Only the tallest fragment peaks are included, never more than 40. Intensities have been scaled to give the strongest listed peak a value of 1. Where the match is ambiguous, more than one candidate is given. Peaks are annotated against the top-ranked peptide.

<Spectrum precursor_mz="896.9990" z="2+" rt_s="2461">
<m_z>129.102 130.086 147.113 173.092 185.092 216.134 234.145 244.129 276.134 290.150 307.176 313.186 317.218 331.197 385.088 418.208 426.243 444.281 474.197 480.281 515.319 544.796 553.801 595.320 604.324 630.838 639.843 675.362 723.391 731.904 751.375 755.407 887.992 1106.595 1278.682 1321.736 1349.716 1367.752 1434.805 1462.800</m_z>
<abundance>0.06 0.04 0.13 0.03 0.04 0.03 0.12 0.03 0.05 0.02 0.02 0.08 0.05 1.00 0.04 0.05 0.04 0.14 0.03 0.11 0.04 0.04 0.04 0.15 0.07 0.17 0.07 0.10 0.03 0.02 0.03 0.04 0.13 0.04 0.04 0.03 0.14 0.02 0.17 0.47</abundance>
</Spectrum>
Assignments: none made
Peptide: no peptide assigned
Measured neutral mass: 1791.983 Da

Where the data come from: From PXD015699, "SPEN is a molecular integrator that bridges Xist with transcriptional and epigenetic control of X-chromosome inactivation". Sample species: Mus musculus. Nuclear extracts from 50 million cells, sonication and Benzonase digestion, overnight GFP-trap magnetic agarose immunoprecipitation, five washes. Recorded for this sample: material: nuclear extract; extract: GFP-trap immunoprecipitate. The protein sample was treated with trypsin for digestion. Setup: Q Exactive HF-X, HCD.